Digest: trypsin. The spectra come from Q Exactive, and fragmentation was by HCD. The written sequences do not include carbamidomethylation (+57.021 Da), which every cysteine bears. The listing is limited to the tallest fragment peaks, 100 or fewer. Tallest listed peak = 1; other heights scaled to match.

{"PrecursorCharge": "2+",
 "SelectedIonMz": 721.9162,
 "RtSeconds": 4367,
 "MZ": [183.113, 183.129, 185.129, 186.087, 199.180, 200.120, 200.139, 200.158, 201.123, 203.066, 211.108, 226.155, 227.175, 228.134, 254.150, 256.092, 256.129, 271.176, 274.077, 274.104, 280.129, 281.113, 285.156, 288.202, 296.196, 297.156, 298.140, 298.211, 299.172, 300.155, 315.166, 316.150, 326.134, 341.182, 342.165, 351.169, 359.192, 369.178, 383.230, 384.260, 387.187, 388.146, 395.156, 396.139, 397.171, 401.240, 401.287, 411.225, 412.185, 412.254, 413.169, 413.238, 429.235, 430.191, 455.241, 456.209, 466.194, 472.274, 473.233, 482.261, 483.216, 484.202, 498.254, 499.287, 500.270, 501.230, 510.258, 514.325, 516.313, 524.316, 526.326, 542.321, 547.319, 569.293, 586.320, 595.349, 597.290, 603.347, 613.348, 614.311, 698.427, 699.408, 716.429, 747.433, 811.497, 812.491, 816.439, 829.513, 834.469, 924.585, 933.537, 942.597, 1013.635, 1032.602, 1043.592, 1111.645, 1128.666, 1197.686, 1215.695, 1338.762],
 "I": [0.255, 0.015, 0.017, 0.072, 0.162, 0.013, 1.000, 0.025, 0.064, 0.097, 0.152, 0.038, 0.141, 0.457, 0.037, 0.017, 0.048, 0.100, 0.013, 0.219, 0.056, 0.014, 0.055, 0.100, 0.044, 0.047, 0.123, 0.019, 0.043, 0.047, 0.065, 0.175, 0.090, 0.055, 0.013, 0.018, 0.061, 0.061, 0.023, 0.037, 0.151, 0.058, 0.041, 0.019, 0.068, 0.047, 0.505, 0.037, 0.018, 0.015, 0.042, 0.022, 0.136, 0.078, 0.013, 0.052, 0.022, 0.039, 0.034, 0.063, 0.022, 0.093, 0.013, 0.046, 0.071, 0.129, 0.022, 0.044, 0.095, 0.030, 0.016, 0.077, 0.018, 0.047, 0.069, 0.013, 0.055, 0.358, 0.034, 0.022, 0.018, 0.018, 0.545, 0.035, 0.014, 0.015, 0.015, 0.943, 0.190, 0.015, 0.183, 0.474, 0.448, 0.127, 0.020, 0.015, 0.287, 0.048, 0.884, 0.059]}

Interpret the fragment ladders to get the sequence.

The uncharged mass of the precursor at m/z 721.9162 (2+) is 1441.818 Da.

y fragments, read from the C-terminus, starting with one water and one proton (19.018):
y2 288.202: +269.184 = perhaps L/I + R (order unknown)
y3 401.287: +113.085 = L/I
y4 516.313: +115.026 = D
y5 603.347: +87.034 = S
y6 716.429: +113.082 = L/I
y7 829.513: +113.084 = L/I
y8 942.597: +113.084 = L/I
y9 1013.635: +71.038 = A
y10 1128.666: +115.031 = D
y11 1215.695: +87.029 = S
Remainder from the last y ion to MH+: 227.13 = perhaps A + R, or L/I + N, or Q + V (order unknown)

b series from the N-terminal end, starting value H+ (1.007):
b2 228.134: +227.127 = perhaps A + R, or L/I + N, or Q + V (order unknown)
b3 315.166: +87.032 = S
b4 430.191: +115.025 = D
b5 501.230: +71.039 = A
b6 614.311: +113.081 = L/I

Combined: (227.127 Da)SDALLLSDL(269.184 Da). These steps give only the mass of each gap. Leu and Ile weigh the same, so both are written L.

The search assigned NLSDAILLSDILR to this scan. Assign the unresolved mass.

NL accounts for the 227.127 gap (calc. 227.127).
LR accounts for the 269.184 gap (calc. 269.185).
Its calculated mass is 1441.814 Da, and the precursor gives 1441.818.

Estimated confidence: 0.99
Ion assignments: internal LS-H2O = 183.113; internal AI = 185.129; a2 = 200.139; internal LS = 201.123; internal SD = 203.066; b2-NH3 = 211.108; b2 = 228.134; internal SDA-H2O = 256.092; y2-NH3 = 271.176; internal SDA = 274.104; y2 = 288.202; b3-H2O = 297.156; b3-NH3 = 298.140; internal AIL = 298.211; internal DAI = 300.155; b3 = 315.166; internal LSD = 316.150; y3-NH3 = 384.260; internal LSDA = 387.187; y3 = 401.287; b4-H2O = 412.185; b4-NH3 = 413.169; internal DAIL = 413.238; internal LLSD = 429.235; b4 = 430.191; a5 = 473.233; b5-H2O = 483.216; b5-NH3 = 484.202; y4-NH3 = 499.287; b5 = 501.230; y4 = 516.313; y5-NH3 = 586.320; b6-NH3 = 597.290; y5 = 603.347; b6 = 614.311; y6-NH3 = 699.408; y6 = 716.429; y7-H2O = 811.497; y7-NH3 = 812.491; y7 = 829.513; y8-H2O = 924.585; y8 = 942.597; y9 = 1013.635; y10-NH3 = 1111.645; y10 = 1128.666; y11-H2O = 1197.686; y11 = 1215.695
Apparently also in the isolation window: LIGQVVSSLTASLR (2+, m/z 722.43): b2 = 227.175; b4 = 412.254; y5 = 547.319; y7 = 747.433; y8 = 834.469; y9 = 933.537; y10 = 1032.602